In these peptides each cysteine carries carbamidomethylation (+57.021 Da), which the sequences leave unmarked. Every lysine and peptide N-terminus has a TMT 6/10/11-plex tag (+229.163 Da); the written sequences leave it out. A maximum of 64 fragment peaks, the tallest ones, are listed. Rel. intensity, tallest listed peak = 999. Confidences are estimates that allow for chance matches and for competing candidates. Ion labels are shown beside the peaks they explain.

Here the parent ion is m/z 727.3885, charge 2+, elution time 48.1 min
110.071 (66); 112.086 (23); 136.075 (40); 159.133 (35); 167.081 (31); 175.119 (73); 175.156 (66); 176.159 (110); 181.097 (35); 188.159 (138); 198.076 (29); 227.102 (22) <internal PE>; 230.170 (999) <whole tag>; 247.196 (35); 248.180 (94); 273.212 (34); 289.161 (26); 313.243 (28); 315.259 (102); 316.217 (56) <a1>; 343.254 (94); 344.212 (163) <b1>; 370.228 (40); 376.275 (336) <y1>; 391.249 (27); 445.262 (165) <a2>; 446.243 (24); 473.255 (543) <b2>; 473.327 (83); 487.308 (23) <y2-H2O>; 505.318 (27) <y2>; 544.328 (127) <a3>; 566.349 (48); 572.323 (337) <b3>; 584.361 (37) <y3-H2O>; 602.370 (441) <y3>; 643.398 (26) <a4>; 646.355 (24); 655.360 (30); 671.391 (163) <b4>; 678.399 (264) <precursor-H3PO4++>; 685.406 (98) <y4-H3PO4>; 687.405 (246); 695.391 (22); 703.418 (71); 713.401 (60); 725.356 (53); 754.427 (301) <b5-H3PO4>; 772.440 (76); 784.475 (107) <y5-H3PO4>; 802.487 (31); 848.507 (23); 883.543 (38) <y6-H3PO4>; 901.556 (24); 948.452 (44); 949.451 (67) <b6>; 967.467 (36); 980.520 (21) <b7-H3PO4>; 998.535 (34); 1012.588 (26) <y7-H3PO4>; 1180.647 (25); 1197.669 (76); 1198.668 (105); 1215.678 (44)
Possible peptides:
  NEVVT(+79.97)PEK [99%]
Modifications: phosphorylation on T5
Elemental formula: C55[13C]8H107N12[15N]2O22P
Precursor mass error: -0.5 ppm
Matched intensity: 66%
Bond coverage: 7 of 7
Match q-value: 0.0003
Protein's organism: Homo sapiens

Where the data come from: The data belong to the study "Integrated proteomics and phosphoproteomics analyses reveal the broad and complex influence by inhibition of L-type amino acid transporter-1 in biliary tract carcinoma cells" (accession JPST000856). The specimen is from Homo sapiens. Conditions of this sample: strain: KKU-213; material: biliary tract cancer cells; extract: IMAC phosphopeptide enrichment. Protease for the digest: trypsin. These spectra were measured on Q Exactive.